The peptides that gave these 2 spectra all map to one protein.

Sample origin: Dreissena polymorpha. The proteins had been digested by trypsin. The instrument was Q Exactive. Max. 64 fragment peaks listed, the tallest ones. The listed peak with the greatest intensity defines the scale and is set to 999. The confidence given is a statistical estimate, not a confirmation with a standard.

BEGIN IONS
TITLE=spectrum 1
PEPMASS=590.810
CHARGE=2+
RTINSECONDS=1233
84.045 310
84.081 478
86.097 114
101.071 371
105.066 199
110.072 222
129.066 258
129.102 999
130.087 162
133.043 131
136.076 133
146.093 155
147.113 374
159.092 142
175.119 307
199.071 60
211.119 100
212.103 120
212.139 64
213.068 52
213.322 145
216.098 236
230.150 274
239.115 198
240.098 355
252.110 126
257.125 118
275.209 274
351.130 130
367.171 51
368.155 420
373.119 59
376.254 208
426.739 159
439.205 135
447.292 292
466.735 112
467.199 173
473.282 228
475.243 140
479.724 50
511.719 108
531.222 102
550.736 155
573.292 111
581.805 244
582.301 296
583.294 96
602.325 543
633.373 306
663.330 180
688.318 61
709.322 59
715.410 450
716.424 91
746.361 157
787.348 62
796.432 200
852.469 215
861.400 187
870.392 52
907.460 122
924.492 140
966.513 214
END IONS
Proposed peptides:
* QQQYWATKK (confidence 99%)
Matched peaks: 147.11 y1 | 275.21 y2 | 376.25 y3 | 447.29 y4 | 633.37 y5 | 796.43 y6 | 924.49 y7 | 257.13 b2 | 129.10 y1-H2O | 130.09 y1-NH3 | 907.46 y7-NH3 | 239.12 b2-H2O | 240.10 b2-NH3 | 367.17 b3-H2O | 368.16 b3-NH3 | 531.22 b4-NH3 | 787.35 b6-H2O | 101.07 a1 | 581.81 prec-H2O^2+ | 582.30 prec-NH3^2+ | 84.05 imm Q-NH3 | 84.08 imm K-NH3 | 136.08 imm Y | 159.09 imm W

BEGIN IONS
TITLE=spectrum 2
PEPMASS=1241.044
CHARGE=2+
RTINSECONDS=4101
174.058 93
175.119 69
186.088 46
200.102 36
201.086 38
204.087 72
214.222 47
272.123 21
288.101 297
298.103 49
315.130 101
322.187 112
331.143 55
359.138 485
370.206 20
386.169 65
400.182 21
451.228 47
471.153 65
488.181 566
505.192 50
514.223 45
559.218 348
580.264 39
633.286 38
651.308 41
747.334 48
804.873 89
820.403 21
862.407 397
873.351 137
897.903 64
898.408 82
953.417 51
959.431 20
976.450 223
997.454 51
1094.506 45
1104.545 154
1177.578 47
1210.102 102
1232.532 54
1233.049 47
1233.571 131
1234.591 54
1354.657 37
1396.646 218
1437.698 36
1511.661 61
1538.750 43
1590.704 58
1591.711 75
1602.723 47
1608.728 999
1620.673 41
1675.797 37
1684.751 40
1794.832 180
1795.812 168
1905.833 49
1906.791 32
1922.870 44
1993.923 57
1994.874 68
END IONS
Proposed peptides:
* (ac)-MNAEAQWPDYEKNPNAEEFR (confidence 99%)
Matched peaks: 175.12 y1 | 322.19 y2 | 451.23 y3 | 580.26 y4 | 651.31 y5 | 862.41 y7 | 976.45 y8 | 1104.55 y9 | 1233.57 y10 | 1396.65 y11 | 1511.66 y12 | 1608.73 y13 | 804.87 y13^2+ | 897.90 y14^2+ | 1922.87 y15 | 1993.92 y16 | 997.45 y16^2+ | 174.06 b1 | 288.10 b2 | 359.14 b3 | 488.18 b4 | 559.22 b5 | 873.35 b7 | 747.33 y6-H2O | 959.43 y8-NH3 | 1590.70 y13-H2O | 1591.71 y13-NH3 | 1905.83 y15-NH3 | 953.42 y15-NH3^2+ | 471.15 b4-NH3 | 331.14 a3 | 1232.53 prec-NH3^2+ | 186.09 internal-NA | 200.10 internal-AQ | 201.09 internal-AE | 272.12 internal-AEA | 315.13 internal-NAE | 386.17 internal-NAEA | 400.18 internal-AEAQ | 505.19 internal-PDYE | 633.29 internal-PDYEK | 898.41 y14^2+ M+1

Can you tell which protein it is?
RRM domain-containing protein (DPMN_128758, A0A9D4H026).

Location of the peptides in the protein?
MNAEAQWPDYEKNPNAEEFR (1-20), QQQYWATKK (100-108).

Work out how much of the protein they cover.
10%, that is 29 of 279 residues.